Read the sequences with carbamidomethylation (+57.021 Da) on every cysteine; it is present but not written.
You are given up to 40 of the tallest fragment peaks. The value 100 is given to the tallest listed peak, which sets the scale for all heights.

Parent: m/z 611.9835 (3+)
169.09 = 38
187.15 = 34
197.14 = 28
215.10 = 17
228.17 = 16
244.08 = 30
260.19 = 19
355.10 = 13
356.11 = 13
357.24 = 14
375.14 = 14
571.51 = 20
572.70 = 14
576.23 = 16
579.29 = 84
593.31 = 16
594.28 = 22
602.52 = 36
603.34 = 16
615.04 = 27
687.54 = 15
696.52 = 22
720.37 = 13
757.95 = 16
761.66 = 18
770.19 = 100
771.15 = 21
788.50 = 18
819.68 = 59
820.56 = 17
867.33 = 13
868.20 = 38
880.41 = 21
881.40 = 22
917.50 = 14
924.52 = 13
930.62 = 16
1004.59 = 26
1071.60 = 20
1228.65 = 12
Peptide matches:
#1 VPVFYSHSESVNVELK 99%
Error: -1.2 ppm; Precursor neutral mass: 1832.929 Da
Fragment matches: y2 at 260.19, y5 at 602.52, y7 at 788.50, y9 at 1004.59, y10^2 at 571.51, y11 at 1228.65, y11^2 at 615.04, y12^2 at 696.52, y13^2 at 770.19, y14^2 at 819.68, y15^2 at 868.20, y15^3 at 579.29, b2 at 197.14, y12-18^2 at 687.54, a2 at 169.09, y8 or b8 at 917.50, y5+i at 603.34

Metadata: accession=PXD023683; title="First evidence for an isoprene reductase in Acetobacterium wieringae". Experimental condition: organism: enrichment culture (Acetobacterium wieringae and Comamonas sp.); material: cells; medium: H2/bicarbonate minimal medium; treatment: isoprene; time: 10 days. Proteins were cut into peptides with trypsin. Run on Orbitrap Fusion Lumos, fragmented with HCD. MS2 resolution: low (0.5 m/z tolerance).